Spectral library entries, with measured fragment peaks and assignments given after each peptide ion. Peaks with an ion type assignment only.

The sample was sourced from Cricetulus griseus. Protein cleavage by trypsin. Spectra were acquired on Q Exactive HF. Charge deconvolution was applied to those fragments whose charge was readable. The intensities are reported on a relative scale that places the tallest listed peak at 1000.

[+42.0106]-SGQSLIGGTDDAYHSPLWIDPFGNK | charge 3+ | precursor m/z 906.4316
(169.061 96) "b2-H2O",(244.129 100) "y2-NH3",(261.156 69) "y2",(297.120 146) "b3-H2O",(315.130 138) "b3",(318.178 149) "y3"
(384.151 865) "b4-H2O",(402.162 255) "b4",(416.194 64) "int PFGN",(417.178 68) "int DPFG",(465.244 67) "y4",(497.235 407) "b5-H2O"
(515.247 73) "b5",(545.277 115) "y5-NH3",(562.299 1000) "y5",(625.336 60) "int PLWID",(677.327 194) "y6",(976.492 124) "y8"
(1186.626 275) "y10",(1273.657 195) "y11",(1410.719 116) "y12",(2089.961 114) "y19"
Estimated confidence: 99%

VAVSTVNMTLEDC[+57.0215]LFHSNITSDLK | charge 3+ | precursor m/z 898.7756
(147.113 246) "y1",(171.113 1000) "b2",(260.197 705) "y2",(270.180 321) "b3",(440.255 192) "b5-H2O",(462.255 213) "y4"
(563.305 425) "y5",(790.432 226) "y7",(877.462 560) "y8",(1014.519 723) "y9",(1161.588 525) "y10",(1549.727 452) "y13"
(1678.777 555) "y14",(1791.857 341) "y15",(1892.903 471) "y16",(2137.987 438) "y18",(2425.138 155) "y21"
Estimated confidence: 99%

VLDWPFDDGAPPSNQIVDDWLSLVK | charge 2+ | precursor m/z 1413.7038
(147.112 21) "y1",(159.091 87) "Imm-W",(185.165 27) "a2",(201.125 21) "int LS",(213.160 43) "b2",(217.134 57) "int PF-CO"
(245.128 37) "int PF",(246.181 38) "y2",(274.118 48) "int DW-CO",(302.112 39) "int DW",(328.186 111) "b3",(359.263 18) "y3"
(360.156 172) "int PFD",(446.296 80) "y4",(475.182 209) "int PFDD",(524.247 68) "int PPSNQ",(532.203 23) "int PFDDG",(559.384 22) "y5"
(603.239 91) "int PFDDGA",(637.332 61) "int PPSNQI",(745.459 115) "y6",(860.483 71) "y7",(975.509 51) "y8",(1074.579 68) "y9"
(1088.504 18) "a10",(1116.500 86) "b10",(1298.688 24) "y11-NH3",(1516.780 47) "y13",(1692.876 90) "y15-H2O",(1710.905 1000) "y15"
(1781.932 29) "y16",(1838.945 28) "y17",(1953.981 21) "y18"
Estimated confidence: 99%

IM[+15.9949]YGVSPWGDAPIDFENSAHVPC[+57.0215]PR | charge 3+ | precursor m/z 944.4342
(159.091 69) "Imm-W",(175.119 49) "y1",(197.128 42) "b2-CH4SO",(221.092 36) "int YG",(255.145 40) "y2-NH3",(256.146 54) "int PW-CO"
(261.126 235) "b2",(272.172 72) "y2",(283.108 39) "int M[+15.9949]Y-CO",(284.141 77) "int PW",(311.105 78) "int M[+15.9949]Y",(326.170 64) "int PID"
(368.127 109) "int M[+15.9949]YG",(407.190 39) "int YGVS",(424.188 41) "b3",(456.188 128) "int PWGD",(467.195 84) "int M[+15.9949]YGV",(481.211 64) "b4"
(516.282 67) "b5-CH4SO",(527.224 60) "int PWGDA",(529.254 1000) "y4",(628.324 240) "y5",(765.383 172) "y6",(836.423 80) "y7"
(923.448 105) "y8",(1037.495 173) "y9",(1166.538 129) "y10",(1313.604 325) "y11",(1428.633 178) "y12",(1638.767 792) "y14"
(1709.804 232) "y15",(1881.857 115) "y17",(2164.985 193) "y19",(2252.031 48) "y20"
Estimated confidence: 99%